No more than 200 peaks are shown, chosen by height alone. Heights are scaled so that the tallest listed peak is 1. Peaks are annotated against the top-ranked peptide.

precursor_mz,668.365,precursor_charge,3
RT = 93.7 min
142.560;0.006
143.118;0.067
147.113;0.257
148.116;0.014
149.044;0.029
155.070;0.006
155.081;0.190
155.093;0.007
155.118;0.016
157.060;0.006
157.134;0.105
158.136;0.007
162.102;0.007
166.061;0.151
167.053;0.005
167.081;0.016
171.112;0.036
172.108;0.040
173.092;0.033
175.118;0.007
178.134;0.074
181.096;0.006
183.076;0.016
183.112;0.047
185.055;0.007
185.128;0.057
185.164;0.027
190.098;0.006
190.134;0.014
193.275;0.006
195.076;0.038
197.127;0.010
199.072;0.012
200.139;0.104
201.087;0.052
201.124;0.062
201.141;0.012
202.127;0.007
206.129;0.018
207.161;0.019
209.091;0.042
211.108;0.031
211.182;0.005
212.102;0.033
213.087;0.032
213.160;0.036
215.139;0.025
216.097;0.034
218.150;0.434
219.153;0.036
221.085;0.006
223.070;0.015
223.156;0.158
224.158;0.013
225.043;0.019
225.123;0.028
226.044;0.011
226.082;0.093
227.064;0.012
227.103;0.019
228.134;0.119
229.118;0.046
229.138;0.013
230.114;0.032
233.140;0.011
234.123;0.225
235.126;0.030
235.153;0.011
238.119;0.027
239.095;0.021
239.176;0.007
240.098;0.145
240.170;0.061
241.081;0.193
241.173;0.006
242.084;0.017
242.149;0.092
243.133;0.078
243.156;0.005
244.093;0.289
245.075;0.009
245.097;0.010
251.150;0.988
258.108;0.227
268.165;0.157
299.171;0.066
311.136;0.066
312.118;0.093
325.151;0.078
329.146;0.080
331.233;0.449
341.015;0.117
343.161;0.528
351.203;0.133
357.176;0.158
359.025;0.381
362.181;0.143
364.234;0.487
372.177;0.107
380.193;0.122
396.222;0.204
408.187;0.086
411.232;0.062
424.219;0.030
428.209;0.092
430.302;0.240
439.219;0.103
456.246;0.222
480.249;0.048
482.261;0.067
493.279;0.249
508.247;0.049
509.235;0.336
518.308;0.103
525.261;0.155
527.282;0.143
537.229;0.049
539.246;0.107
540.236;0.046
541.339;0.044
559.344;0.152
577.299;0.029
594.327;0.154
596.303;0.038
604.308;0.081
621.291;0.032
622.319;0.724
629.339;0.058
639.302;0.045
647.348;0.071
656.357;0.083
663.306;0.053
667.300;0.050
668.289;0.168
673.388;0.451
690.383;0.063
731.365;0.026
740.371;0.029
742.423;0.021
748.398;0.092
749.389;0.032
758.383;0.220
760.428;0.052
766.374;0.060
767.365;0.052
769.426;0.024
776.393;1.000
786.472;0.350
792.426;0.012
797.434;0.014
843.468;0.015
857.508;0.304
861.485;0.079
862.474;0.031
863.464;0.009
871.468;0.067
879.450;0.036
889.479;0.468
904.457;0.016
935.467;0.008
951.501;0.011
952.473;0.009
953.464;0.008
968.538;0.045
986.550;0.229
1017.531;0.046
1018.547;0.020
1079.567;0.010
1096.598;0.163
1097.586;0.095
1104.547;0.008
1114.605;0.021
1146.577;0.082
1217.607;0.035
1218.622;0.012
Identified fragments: b7 (776.39), b2 (251.15), b5 (622.32), int. NEV (343.16), b3 (364.23), b8 (889.48), y6 (673.39), y3 (331.23), y2 (218.15), y7 (786.47), int. HLEE (509.24), y8 (857.51), int. NE (244.09), y1 (147.11), b4 (493.28), y4 (430.30), y9 (986.55), int. QE (258.11), int. LNEV (456.25), b7-H2O (758.38), int. PGLQ (396.22), int. PG (155.08), y10-H2O (1096.60), a2 (223.16), int. LNE (357.18), int. PGL (268.17), a5 (594.33), y5 (559.34), int. QE-H2O (240.10), int. HLE-H2O (362.18), int. HLE (380.19), int. LN (228.13), int. LEE (372.18), int. AL-CO (157.13), y2-H2O (200.14), y10-NH3 (1097.59), int. NE-H2O (226.08), a7 (748.40), int. LQ (242.15), y6-NH3 (656.36), b10 (1146.58), b5-H2O (604.31), int. QEA (329.15), a8 (861.49), int. LE (243.13), int. NEV-H2O (325.15), b8-H2O (871.47), int. GL-CO (143.12), int. GLQ (299.17), int. QEA-H2O (311.14), y2-NH3 (201.12), int. AL (185.13), int. EA (201.09), b9 (1017.53), int. EV (229.12), y9-H2O (968.54), y5-H2O (541.34), int. EP-H2O (209.09), int. PGLQEA (596.30), int. GL (171.11), int. VI (213.16), y2 isotope (219.15), b11 (1217.61), int. NE-CO (216.10), int. EA-CO (173.09), int. QE-CO (230.11), int. EV-H2O (211.11), int. LE-H2O (225.12), int. VI-CO (185.16), int. LE-CO (215.14), y10 (1114.61), int. EP (227.10), int. EA-H2O (183.08), y1 isotope (148.12), int. LN isotope (229.14), a2 isotope (224.16), y2-H2O isotope (201.14), b2-H2O (233.14), int. NE isotope (245.10), int. AL-CO isotope (158.14), y2-NH3 isotope (202.13)
Peptide call: IHLEEPGLQEALNEVIAK (high)
Modified residues: none | Calculated mass: 2002.0735 Da | Cleavages seen: 15 of 17 | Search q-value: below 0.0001 | Neutral mass: 2002.073 Da

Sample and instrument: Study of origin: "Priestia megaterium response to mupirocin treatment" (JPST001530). The sample derives from Priestia megaterium NBRC 15308 = ATCC 14581. Recorded for this sample: strain: NBRC 15308 (ATCC 14581). The peptides come from proteins digested with trypsin. Which instrument? Q Exactive.